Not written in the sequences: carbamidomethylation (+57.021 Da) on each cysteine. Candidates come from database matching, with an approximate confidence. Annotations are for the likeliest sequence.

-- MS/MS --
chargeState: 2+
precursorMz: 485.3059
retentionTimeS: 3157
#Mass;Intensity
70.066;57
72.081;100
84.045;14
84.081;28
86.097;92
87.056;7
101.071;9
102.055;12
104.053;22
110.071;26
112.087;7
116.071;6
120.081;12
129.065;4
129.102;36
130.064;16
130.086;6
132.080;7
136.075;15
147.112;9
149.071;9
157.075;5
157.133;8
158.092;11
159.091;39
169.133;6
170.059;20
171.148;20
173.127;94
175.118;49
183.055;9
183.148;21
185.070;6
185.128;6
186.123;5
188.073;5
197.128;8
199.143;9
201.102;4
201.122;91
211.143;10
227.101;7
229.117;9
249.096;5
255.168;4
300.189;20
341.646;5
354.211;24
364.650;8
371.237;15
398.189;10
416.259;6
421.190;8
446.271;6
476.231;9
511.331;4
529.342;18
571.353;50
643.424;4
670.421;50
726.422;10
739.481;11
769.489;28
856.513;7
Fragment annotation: 175.118 y1, 371.237 y3, 571.353 y5, 670.421 y6, 769.489 y7, 201.122 b2, 300.189 b3, 158.092 y1-NH3, 354.211 y3-NH3, 173.127 a2, 169.133 internal PV-CO, 171.148 internal VV-CO, 183.148 internal IP-CO, 197.128 internal PV, 199.143 internal VV, 211.143 internal IP, 70.066 immonium P, 72.081 immonium V, 86.097 immonium L/I, 112.087 immonium R-NH3
Rank 1: SLVVSIPVR (99%)
Calculated monoisotopic mass: 968.6019 Da
Precursor mass error: -4.8 ppm
Backbone bonds with an ion: 5 of 8
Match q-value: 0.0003
Protein: Glutamate dehydrogenase (gdhA, A0A0K2G876)
Organism: Nitrospira moscoviensis
Observed mass: 968.597 Da
Residues the ladder does not order: S1-L2, S5-I6, P7-V8

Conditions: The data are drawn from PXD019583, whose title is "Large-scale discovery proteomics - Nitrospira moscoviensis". The sample analysed here came from Nitrospira moscoviensis. Recorded for this sample: run type: fraction series; strain: M-1; genome: NZ_CP011801.1; material: cells; medium: NOB mineral salts medium with nitrite; setting: membrane bioreactor, steady state; extract: soluble protein fraction, high pH reversed-phase fractionated; fraction: high pH fraction 5. The digest was prepared with trypsin. What were the spectra measured on? Q Exactive.